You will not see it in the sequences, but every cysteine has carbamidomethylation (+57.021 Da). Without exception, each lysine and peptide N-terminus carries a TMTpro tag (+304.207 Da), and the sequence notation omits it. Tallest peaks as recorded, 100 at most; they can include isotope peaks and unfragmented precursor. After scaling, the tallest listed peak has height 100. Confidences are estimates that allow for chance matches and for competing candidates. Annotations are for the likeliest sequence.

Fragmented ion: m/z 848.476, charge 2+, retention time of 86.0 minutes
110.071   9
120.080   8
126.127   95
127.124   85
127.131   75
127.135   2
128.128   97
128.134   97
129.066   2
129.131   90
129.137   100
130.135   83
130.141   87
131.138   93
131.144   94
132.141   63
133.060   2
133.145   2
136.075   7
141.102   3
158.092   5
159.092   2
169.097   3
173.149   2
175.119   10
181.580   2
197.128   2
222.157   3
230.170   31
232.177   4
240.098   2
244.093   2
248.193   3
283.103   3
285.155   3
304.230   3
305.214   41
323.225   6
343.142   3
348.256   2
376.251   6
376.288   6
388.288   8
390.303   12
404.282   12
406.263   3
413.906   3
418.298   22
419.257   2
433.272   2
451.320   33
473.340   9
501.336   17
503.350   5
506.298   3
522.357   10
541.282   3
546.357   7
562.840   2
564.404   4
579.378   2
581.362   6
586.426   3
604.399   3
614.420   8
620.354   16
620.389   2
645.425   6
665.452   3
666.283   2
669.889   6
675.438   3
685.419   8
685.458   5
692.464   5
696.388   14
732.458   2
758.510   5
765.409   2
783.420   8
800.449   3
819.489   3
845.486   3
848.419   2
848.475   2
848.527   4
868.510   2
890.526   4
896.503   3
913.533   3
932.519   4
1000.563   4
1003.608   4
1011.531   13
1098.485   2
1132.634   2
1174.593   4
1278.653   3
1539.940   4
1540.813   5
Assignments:
451.320 y1 +K
522.357 y2 +A
685.419 y3 +Y
800.449 y4 +D
913.533 y5 +L
1000.563 y6 +S
1278.653 y8 +YD
418.298 b1 +I
581.362 b2 +Y
696.388 b3 +D
783.420 b4 +S
896.503 b5 +L
1011.531 b6 +D
1174.593 b7 +Y
765.409 b4-H2O
390.303 a1
868.510 a5
848.475 precursor++
136.075 imm(Y)
305.214 tag ion
126.127 reporter
127.124 reporter
127.131 reporter
127.135 reporter
128.128 reporter
128.134 reporter
129.131 reporter
129.137 reporter
130.135 reporter
130.141 reporter
131.138 reporter
131.144 reporter
132.141 reporter
133.145 reporter
Candidates:
1. IYDSLDYAK - 0.99
PTMs: only the fixed ones | Calculated monoisotopic mass: 1694.9376 Da | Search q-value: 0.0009 | Specificity: one end was not made by the enzyme | Stretches of unproven order: none

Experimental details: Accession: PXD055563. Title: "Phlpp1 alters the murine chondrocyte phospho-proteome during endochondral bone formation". This sample is of Mus musculus origin. Sample details: material: chondrocytes; extract: total protein (unenriched); fraction: 06. Enzyme: trypsin. Spectra from Orbitrap Fusion Lumos.